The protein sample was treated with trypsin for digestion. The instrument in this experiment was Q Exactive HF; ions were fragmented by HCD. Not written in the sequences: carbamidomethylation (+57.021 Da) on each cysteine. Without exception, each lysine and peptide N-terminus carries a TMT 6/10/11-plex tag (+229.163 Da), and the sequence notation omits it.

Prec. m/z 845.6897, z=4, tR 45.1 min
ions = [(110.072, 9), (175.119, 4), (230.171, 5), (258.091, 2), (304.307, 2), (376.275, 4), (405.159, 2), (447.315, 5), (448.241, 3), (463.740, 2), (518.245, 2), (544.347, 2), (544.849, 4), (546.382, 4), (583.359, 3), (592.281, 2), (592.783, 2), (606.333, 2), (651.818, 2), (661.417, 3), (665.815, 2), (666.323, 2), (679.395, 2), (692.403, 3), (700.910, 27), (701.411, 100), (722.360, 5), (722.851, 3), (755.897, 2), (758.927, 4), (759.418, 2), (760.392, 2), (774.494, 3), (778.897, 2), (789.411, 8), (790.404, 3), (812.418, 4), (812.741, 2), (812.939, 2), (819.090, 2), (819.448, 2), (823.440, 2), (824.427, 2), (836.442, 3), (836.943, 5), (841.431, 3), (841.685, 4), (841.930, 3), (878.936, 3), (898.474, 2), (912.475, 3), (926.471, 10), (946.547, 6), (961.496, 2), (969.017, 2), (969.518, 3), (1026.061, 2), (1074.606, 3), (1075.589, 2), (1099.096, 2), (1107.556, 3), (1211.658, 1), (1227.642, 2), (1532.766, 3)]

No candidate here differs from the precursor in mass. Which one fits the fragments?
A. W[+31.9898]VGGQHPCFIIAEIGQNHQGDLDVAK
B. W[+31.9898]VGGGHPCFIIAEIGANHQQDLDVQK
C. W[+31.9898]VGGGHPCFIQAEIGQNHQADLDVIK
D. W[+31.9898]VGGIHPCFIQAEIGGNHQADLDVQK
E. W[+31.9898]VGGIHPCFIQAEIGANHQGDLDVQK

A - W[+31.9898]VGGQHPCFIIAEIGQNHQGDLDVAK. Matches among the b and y ions: 23 for A, 6 for B, 2 for C, 7 for D and 7 for E.

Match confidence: very likely
What each peak is: 110.07 -> imm. H; 230.17 -> whole tag; 376.28 -> y1; 405.16 -> PCF internal; 447.32 -> y2; 448.24 -> b1; 463.74 -> b6^2+; 518.25 -> PCFI internal; 546.38 -> y3; 592.28 -> b8^2+; 592.78 -> b8^2+ 13C; 606.33 -> y9^2+; 661.42 -> y4; 665.82 -> b9^2+; 666.32 -> b9^2+ 13C; 722.36 -> b10^2+; 755.90 -> y12^2+; 774.49 -> y5; 778.90 -> b11^2+; 789.41 -> b5; 841.43 -> p-NH3^4+; 841.69 -> p-NH3^4+ 13C; 841.93 -> p-NH3^4+ 13C2; 878.94 -> b13^2+; 898.47 -> a6; 912.48 -> y15^2+; 926.47 -> b6; 946.55 -> y7; 969.02 -> y16^2+; 969.52 -> y16^2+ 13C; 1074.61 -> y8; 1099.10 -> y18^2+; 1211.66 -> y9; 1227.64 -> y20^2+